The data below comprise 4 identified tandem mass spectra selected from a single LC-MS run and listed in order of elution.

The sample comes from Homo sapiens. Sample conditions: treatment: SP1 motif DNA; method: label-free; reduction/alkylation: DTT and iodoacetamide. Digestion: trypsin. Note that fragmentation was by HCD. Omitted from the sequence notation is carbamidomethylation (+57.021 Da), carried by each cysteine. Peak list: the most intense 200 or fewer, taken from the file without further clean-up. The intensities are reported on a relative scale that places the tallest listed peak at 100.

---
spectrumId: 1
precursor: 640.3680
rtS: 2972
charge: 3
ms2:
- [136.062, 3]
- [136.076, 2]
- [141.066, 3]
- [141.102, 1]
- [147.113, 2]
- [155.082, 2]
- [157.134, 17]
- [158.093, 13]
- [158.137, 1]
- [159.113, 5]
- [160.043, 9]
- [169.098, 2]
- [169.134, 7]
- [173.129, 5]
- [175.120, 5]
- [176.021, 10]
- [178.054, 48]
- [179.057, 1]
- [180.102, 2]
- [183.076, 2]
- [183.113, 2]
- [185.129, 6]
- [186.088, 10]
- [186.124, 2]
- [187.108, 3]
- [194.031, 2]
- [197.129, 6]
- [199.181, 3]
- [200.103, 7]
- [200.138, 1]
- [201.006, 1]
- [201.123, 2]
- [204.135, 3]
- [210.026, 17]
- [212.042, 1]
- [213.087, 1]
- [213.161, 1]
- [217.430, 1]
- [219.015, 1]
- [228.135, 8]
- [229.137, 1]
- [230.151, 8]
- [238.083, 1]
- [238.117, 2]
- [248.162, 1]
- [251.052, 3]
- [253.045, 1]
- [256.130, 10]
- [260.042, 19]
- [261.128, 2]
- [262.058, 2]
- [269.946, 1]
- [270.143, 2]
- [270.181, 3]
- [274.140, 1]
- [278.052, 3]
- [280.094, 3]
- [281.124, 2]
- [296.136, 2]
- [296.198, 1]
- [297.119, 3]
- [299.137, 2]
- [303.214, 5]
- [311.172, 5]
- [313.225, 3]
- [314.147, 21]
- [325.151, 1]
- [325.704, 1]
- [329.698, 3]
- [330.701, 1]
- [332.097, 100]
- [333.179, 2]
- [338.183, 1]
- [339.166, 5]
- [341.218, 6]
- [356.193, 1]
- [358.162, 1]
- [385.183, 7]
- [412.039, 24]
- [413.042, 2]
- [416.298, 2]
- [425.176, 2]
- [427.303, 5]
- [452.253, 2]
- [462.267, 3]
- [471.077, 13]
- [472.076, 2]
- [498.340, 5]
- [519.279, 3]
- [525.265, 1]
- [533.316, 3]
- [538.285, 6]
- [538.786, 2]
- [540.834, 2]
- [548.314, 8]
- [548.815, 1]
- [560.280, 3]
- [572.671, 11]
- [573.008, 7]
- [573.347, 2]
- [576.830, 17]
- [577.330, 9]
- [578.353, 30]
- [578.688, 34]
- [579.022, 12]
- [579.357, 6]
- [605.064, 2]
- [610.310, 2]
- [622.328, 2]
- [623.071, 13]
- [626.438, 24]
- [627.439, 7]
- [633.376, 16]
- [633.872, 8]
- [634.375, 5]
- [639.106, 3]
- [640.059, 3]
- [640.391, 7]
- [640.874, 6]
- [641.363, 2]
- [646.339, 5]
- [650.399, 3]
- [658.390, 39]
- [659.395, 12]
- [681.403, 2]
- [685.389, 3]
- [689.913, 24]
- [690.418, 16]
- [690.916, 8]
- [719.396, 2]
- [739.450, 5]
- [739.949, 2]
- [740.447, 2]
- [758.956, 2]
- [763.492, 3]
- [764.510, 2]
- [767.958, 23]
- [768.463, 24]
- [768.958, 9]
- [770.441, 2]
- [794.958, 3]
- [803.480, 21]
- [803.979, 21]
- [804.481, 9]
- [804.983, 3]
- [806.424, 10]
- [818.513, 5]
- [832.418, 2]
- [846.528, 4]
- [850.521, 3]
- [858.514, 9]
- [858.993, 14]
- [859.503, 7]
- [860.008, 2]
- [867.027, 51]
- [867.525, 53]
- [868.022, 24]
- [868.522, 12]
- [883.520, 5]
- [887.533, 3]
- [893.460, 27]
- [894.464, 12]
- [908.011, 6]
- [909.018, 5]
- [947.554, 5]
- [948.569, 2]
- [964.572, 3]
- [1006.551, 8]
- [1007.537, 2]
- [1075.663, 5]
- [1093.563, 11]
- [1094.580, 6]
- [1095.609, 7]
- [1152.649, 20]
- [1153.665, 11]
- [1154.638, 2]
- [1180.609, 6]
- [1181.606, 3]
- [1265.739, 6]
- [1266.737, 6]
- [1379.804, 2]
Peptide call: NAQAGVLISTNSHPILRK
Match confidence: confident, 99%
Other contenders: none in contention
Theoretical neutral mass: 1918.0748 Da | Precursor mass error: +3.8 ppm | Taxon: Homo sapiens | Stretches of unproven order: N1-A2, P14-I15
Labelled peaks:
mz,ion
147.113,y1
303.214,y2
416.298,y3
626.438,y5
763.492,y6
850.521,y7
964.572,y8
533.316,y9++
1152.649,y10
576.830,y10++
1265.739,y11
633.376,y11++
689.913,y12++
739.450,y13++
767.958,y14++
803.480,y15++
186.088,b2
314.147,b3
385.183,b4
200.138,y3-NH3++
947.554,y8-NH3
681.403,y12-NH3++
758.956,y14-H2O++
794.958,y15-NH3++
858.514,y16-H2O++
858.993,y16-NH3++
296.136,b3-H2O
297.119,b3-NH3
425.176,b5-NH3
158.093,a2
228.135,internal AGV
270.181,internal GVL
341.218,internal AGVL
356.193,internal QAGV
229.137,internal AGV iso1
577.330,y10++ iso1
627.439,y5 iso1
633.872,y11++ iso1
634.375,y11++ iso2
690.418,y12++ iso1
690.916,y12++ iso2
739.949,y13++ iso1
740.447,y13++ iso2
768.463,y14++ iso1
803.979,y15++ iso1
804.481,y15++ iso2
804.983,y15++ iso3
1266.737,y11 iso1

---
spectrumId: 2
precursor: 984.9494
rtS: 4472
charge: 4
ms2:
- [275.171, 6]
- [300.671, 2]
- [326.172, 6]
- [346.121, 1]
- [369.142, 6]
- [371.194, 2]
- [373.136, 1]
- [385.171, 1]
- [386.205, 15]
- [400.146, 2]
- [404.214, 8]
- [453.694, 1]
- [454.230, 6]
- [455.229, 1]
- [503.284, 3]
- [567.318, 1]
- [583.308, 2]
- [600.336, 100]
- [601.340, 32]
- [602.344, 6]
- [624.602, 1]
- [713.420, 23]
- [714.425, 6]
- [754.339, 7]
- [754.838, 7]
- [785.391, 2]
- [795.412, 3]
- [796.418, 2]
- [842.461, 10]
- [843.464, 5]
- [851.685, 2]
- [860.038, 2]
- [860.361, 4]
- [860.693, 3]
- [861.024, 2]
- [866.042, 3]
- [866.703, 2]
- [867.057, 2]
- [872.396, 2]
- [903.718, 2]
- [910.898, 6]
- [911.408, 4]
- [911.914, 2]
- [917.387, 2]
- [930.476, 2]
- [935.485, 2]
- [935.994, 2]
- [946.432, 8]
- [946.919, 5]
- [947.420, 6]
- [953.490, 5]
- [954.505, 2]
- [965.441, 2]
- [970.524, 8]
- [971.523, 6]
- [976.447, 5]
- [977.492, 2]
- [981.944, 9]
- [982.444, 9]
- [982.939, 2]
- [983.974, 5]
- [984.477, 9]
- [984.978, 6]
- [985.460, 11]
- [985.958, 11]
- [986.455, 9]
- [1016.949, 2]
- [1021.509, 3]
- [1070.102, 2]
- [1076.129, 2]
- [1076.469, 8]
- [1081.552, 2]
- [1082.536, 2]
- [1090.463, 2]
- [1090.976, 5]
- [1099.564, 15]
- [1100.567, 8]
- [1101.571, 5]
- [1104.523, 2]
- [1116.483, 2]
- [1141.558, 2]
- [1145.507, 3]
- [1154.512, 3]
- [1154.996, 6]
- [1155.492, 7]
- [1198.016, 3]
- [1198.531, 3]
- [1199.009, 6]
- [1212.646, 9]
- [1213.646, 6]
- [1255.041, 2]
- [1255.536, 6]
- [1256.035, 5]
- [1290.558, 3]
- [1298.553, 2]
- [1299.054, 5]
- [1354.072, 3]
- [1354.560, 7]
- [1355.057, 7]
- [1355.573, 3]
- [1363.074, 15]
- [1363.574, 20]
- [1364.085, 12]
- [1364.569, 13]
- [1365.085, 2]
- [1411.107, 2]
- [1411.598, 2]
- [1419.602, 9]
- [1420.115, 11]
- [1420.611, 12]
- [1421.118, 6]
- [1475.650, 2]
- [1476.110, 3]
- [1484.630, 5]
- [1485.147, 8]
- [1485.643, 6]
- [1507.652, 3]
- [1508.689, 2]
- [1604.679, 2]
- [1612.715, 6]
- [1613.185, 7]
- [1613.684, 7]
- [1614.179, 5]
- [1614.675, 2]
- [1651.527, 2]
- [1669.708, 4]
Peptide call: LKN(+0.98)GFPHPEPDCNPSEAASEESNSEIEQEIPVEQK
Match confidence: confident, 99%
Other contenders: none in contention
Theoretical neutral mass: 3935.7643 Da | Precursor mass error: +1.1 ppm | Taxon: Homo sapiens | Stretches of unproven order: L1-H7, P8-E9, P10-N13, P14-E16, S19-E21, Q34-K35
Labelled peaks:
mz,ion
275.171,y2
404.214,y3
503.284,y4
600.336,y5
300.671,y5++
713.420,y6
842.461,y7
970.524,y8
1099.564,y9
1212.646,y10
795.412,b7
1021.509,b9
1507.652,b13
754.339,b13++
910.898,b16++
946.432,b17++
981.944,b18++
1154.512,b21++
1198.016,b22++
1255.041,b23++
1298.553,b24++
866.042,b24+++
1363.074,b25++
1419.602,b26++
1612.715,b29++
1145.507,b31+++
386.205,y3-H2O
583.308,y5-NH3
953.490,y8-NH3
1081.552,y9-H2O
1082.536,y9-NH3
1016.949,b19-NH3++
1354.072,b25-H2O++
1354.560,b25-NH3++
1411.107,b26-NH3++
1475.650,b27-NH3++
326.172,internal PVE
371.194,internal IEQ
385.171,internal PSEA
454.230,internal PVEQ
455.229,internal PVEQ iso1
601.340,y5 iso1
602.344,y5 iso2
714.425,y6 iso1
754.838,b13++ iso1
796.418,b7 iso1
843.464,y7 iso1
911.408,b16++ iso1
911.914,b16++ iso2
971.523,y8 iso1
982.444,b18++ iso1
982.939,b18++ iso2
1100.567,y9 iso1
1101.571,y9 iso2
1213.646,y10 iso1
1255.536,b23++ iso1
1256.035,b23++ iso2
1299.054,b24++ iso1
1355.057,b25-NH3++ iso1
1363.574,b25++ iso1
1364.085,b25++ iso2
1411.598,b26-NH3++ iso1
1420.115,b26++ iso1
1420.611,b26++ iso2
1421.118,b26++ iso3

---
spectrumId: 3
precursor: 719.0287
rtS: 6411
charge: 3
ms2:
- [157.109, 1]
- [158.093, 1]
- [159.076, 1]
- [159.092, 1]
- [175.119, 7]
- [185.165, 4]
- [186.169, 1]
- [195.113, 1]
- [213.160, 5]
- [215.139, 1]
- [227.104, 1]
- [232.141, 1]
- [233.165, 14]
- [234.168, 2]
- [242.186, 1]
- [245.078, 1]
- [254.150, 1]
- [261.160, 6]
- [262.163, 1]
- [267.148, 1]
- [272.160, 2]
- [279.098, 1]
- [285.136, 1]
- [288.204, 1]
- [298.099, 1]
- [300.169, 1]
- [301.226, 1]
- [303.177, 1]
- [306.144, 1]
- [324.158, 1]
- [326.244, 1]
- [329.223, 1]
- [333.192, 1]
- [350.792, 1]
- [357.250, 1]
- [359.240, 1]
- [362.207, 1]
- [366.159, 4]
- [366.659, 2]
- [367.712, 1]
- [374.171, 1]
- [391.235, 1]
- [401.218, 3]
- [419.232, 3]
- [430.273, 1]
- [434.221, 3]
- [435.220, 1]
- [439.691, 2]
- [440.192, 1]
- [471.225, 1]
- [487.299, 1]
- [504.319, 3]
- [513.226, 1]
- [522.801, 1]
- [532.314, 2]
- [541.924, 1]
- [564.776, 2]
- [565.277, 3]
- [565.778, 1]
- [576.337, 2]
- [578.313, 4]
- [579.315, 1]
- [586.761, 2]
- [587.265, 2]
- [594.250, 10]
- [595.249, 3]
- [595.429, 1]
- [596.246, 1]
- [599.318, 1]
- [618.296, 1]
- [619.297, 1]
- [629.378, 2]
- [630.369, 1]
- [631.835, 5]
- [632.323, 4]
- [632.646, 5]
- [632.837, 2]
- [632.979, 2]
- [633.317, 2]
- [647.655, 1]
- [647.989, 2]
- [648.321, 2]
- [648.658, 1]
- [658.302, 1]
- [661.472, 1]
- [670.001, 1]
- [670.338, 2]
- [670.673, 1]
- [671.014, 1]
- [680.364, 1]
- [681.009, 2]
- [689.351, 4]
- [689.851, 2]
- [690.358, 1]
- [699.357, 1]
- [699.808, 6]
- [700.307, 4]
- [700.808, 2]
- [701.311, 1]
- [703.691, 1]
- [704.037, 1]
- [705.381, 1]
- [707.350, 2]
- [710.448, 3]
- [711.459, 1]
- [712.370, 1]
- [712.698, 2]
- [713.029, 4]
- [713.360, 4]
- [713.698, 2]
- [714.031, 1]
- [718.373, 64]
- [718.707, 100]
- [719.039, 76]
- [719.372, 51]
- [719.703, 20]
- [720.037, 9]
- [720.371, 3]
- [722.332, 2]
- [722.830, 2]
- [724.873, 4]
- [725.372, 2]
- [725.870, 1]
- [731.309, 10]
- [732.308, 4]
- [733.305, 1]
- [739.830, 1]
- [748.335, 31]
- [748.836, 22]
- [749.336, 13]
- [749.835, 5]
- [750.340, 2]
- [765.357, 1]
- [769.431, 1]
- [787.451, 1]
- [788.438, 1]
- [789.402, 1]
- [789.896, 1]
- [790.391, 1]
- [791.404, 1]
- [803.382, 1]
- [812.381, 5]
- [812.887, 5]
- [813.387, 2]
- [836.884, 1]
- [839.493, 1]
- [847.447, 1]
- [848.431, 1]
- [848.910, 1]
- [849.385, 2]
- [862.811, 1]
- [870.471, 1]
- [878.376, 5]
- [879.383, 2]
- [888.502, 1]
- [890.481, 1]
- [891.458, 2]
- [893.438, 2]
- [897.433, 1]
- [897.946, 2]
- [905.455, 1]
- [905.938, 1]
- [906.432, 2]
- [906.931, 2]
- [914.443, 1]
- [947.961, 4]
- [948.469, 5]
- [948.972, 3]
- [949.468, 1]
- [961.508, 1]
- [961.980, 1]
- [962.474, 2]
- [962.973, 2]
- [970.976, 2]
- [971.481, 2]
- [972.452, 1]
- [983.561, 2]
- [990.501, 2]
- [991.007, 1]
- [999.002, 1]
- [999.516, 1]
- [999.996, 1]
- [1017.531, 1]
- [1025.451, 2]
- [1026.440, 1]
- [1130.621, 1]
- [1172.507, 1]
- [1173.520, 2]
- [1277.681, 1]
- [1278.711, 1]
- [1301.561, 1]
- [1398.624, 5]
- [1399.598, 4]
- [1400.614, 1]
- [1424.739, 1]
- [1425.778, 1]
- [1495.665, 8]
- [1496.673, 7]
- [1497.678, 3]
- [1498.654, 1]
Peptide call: FLTGIKPPEFFFHCMAGR
Match confidence: confident, 99%
Other contenders: none in contention
Theoretical neutral mass: 2154.0543 Da | Precursor mass error: +4.6 ppm | Taxon: Homo sapiens | Stretches of unproven order: none
Labelled peaks:
mz,ion
175.119,y1
232.141,y2
303.177,y3
434.221,y4
594.250,y5
731.309,y6
366.159,y6++
878.376,y7
439.691,y7++
1025.451,y8
513.226,y8++
1172.507,y9
586.761,y9++
1301.561,y10
1398.624,y11
699.808,y11++
1495.665,y12
748.335,y12++
812.381,y13++
897.433,y15++
947.961,y16++
670.001,y17+++
261.160,b2
362.207,b3
419.232,b4
532.314,b5
983.561,b9
1130.621,b10
1277.681,b11
962.474,b16++
157.109,y1-H2O
158.093,y1-NH3
739.830,y12-NH3++
803.382,y13-H2O++
401.218,b4-H2O
233.165,a2
391.235,a4
504.319,a5
713.029,parent-H2O+++
159.076,internal TG
195.113,internal PP
215.139,internal LT
227.104,internal PE
242.186,internal IK
254.150,internal LTG-H2O
272.160,internal LTG
285.136,internal FH
298.099,internal HC
306.144,internal PPE-H2O
324.158,internal PPE
374.171,internal PEF
471.225,internal PPEF
618.296,internal PPEFF
765.357,internal PPEFFF
234.168,a2 iso1
262.163,b2 iso1
366.659,y6++ iso1
435.220,y4 iso1
440.192,y7++ iso1
587.265,y9++ iso1
595.249,y5 iso1
619.297,internal PPEFF iso1
670.338,y17+++ iso1
670.673,y17+++ iso2
671.014,y17+++ iso3
700.307,y11++ iso1
700.808,y11++ iso2
701.311,y11++ iso3
713.360,parent-H2O+++ iso1
713.698,parent-H2O+++ iso2
714.031,parent-H2O+++ iso3
732.308,y6 iso1
748.836,y12++ iso1
749.336,y12++ iso2
749.835,y12++ iso3
812.887,y13++ iso1
813.387,y13++ iso2
879.383,y7 iso1
948.469,y16++ iso1
948.972,y16++ iso2
949.468,y16++ iso3
962.973,b16++ iso1
1173.520,y9 iso1
1496.673,y12 iso1
1497.678,y12 iso2

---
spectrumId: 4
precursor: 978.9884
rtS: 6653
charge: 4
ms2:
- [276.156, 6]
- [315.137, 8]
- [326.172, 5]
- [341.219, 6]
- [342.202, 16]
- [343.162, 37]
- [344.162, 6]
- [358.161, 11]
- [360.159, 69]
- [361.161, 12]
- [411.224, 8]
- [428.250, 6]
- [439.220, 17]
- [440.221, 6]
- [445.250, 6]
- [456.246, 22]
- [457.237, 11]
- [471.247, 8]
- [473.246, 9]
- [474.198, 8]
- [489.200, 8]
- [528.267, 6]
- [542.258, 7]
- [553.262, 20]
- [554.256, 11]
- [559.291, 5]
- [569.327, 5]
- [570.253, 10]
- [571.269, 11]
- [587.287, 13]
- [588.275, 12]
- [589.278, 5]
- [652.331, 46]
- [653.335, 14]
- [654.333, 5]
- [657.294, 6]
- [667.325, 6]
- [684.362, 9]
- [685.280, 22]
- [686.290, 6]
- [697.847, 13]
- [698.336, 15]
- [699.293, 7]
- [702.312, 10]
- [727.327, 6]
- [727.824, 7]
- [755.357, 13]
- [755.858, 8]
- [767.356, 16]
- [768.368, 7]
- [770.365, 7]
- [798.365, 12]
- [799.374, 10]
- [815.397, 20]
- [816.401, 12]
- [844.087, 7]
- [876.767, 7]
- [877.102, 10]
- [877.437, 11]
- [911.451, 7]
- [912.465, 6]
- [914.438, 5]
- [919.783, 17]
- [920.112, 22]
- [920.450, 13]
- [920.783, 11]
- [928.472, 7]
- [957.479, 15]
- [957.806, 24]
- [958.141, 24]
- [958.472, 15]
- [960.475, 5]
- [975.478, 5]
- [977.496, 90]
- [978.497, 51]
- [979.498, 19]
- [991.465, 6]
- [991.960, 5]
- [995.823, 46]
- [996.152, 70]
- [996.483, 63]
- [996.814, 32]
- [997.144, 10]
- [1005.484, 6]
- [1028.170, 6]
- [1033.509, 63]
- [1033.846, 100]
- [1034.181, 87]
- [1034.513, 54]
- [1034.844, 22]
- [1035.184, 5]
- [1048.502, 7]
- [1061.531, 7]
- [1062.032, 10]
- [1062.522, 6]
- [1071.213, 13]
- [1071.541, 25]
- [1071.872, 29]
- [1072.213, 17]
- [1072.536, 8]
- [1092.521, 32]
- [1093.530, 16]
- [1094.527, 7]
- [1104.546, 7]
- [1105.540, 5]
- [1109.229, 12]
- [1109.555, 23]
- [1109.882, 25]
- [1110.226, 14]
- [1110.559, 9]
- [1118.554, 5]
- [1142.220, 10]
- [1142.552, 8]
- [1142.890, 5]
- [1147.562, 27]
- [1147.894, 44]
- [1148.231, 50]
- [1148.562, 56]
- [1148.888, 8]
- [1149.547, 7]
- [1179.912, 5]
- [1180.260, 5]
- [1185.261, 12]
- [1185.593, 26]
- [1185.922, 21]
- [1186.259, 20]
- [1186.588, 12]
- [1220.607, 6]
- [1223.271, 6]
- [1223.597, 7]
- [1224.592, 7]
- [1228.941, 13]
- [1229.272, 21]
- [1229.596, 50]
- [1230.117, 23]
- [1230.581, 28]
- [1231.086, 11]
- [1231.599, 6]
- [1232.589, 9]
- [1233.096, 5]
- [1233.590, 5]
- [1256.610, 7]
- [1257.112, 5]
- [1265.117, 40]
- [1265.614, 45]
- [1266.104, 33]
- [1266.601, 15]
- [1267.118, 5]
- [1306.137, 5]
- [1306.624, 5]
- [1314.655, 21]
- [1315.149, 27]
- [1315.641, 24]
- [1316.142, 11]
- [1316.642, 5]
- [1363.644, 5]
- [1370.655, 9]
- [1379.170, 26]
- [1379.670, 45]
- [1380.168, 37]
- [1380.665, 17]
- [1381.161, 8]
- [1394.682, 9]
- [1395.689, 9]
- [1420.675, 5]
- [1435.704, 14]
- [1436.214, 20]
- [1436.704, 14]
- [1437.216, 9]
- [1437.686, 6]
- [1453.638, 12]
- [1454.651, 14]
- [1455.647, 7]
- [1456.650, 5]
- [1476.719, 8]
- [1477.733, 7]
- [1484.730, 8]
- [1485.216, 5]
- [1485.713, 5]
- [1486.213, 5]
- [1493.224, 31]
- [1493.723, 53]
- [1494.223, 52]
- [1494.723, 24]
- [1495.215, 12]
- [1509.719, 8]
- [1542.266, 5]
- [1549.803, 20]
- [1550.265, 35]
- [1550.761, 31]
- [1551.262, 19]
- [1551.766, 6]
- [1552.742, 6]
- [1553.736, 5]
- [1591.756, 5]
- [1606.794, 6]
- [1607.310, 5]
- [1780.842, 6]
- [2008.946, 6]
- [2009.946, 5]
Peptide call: VEMLDNLLDIEVAYSLLRGGSDDSSKDPIDVNYEK
Match confidence: confident, 99%
Other contenders: none in contention
Theoretical neutral mass: 3911.8986 Da | Precursor mass error: +6.6 ppm | Taxon: Homo sapiens | Stretches of unproven order: V1-E2, A13-S15, R18-G20, D27-I29, E34-K35
Labelled peaks:
mz,ion
276.156,y2
439.220,y3
553.262,y4
652.331,y5
767.356,y6
1092.521,y9
1220.607,y10
1394.682,y12
697.847,y12++
1509.719,y13
755.357,y13++
542.258,y14+++
571.269,y15+++
991.465,y18++
1104.546,y20++
1265.117,y23++
1314.655,y24++
876.767,y24+++
1379.170,y25++
919.783,y25+++
1435.704,y26++
957.479,y26+++
1493.224,y27++
995.823,y27+++
1033.509,y28+++
1071.213,y29+++
1109.229,y30+++
1147.562,y31+++
1185.261,y32+++
1228.941,y33+++
360.159,b3
473.246,b4
588.275,b5
702.312,b6
815.397,b7
928.472,b8
960.475,y8-NH3
1256.610,y23-NH3++
1306.137,y24-NH3++
1370.655,y25-NH3++
1484.730,y27-NH3++
570.253,b5-H2O
685.280,b6-NH3
798.365,b7-NH3
911.451,b8-NH3
445.250,a4
326.172,internal DPI
341.219,internal NLL
342.202,internal LLD
343.162,internal LDN
358.161,internal DIE
456.246,internal LDNL
471.247,internal LDIE
489.200,internal EMLD
344.162,internal LDN iso1
361.161,b3 iso1
440.221,y3 iso1
589.278,b5 iso1
653.335,y5 iso1
654.333,y5 iso2
755.858,y13++ iso1
799.374,b7-NH3 iso1
816.401,b7 iso1
877.102,y24+++ iso1
877.437,y24+++ iso2
920.112,y25+++ iso1
920.450,y25+++ iso2
920.783,y25+++ iso3
957.806,y26+++ iso1
958.141,y26+++ iso2
958.472,y26+++ iso3
991.960,y18++ iso1
996.152,y27+++ iso1
996.483,y27+++ iso2
996.814,y27+++ iso3
1033.846,y28+++ iso1
1034.181,y28+++ iso2
1034.513,y28+++ iso3
1071.541,y29+++ iso1
1071.872,y29+++ iso2
1072.213,y29+++ iso3
1093.530,y9 iso1
1094.527,y9 iso2
1109.555,y30+++ iso1
1109.882,y30+++ iso2
1147.894,y31+++ iso1
1148.231,y31+++ iso2
1148.562,y31+++ iso3
1185.593,y32+++ iso1
1185.922,y32+++ iso2
1186.259,y32+++ iso3
1229.272,y33+++ iso1
1229.596,y33+++ iso2
1257.112,y23-NH3++ iso1
1265.614,y23++ iso1
1315.149,y24++ iso1
1315.641,y24++ iso2
1316.142,y24++ iso3
1379.670,y25++ iso1
1380.168,y25++ iso2
1380.665,y25++ iso3
1395.689,y12 iso1
1436.214,y26++ iso1
1436.704,y26++ iso2
1437.216,y26++ iso3
1493.723,y27++ iso1
1494.223,y27++ iso2
1494.723,y27++ iso3